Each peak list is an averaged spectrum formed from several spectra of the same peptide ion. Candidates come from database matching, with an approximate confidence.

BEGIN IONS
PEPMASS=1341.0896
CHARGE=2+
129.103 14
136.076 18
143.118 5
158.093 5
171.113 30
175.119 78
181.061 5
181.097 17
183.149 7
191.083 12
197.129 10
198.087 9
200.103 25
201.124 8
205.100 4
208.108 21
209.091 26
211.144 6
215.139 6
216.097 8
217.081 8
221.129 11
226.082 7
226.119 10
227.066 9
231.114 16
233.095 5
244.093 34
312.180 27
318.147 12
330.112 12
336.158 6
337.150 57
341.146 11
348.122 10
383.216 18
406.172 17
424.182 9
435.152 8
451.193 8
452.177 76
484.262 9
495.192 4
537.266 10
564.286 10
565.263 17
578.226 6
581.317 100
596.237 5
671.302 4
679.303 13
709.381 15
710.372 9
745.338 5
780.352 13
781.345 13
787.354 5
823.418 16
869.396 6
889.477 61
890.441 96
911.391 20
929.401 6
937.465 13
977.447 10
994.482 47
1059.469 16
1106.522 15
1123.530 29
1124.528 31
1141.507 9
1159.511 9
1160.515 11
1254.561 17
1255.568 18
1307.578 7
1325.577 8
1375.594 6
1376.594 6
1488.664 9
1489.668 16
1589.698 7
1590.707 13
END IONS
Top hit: QPQDIDTM(ox)FTFSMEGNNQPTAHR
Match confidence: leaning, 75%
Competing matches: QPQDIDTMFTFSM(ox)EGNNQPTAHR (doubtful, 25%)
The doubt is over which residue is modified.
Species: Escherichia coli
Peak identities, assuming the first:
mz,ion
158.093,y1-NH3
175.119,y1
208.108,b2-H2O
209.091,b2-NH3
216.097,int QD-CO
217.081,int DT
226.119,b2
244.093,int QD
312.180,y2
318.147,int TFS-H2O
330.112,int SME-H2O
336.158,int TFS
337.150,b3-NH3
341.146,int PQD
348.122,int SME
383.216,y3
451.193,b4-H2O
452.177,b4-NH3
484.262,y4
495.192,int FSME
565.263,b5-NH3
581.317,y5
671.302,y12++
679.303,b6-H2O
709.381,y6
710.372,y6 M+1
780.352,b7-H2O
781.345,b7-NH3
823.418,y7
937.465,y8
977.447,y9-NH3
994.482,y9
1123.530,y10
1124.528,y10 M+1
1254.561,y11
1255.568,y11 M+1
1488.664,y13
1489.668,y13 M+1
1589.698,y14
1590.707,y14 M+1

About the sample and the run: Sample species: Escherichia coli. Tandem mass spectra were obtained by HCD.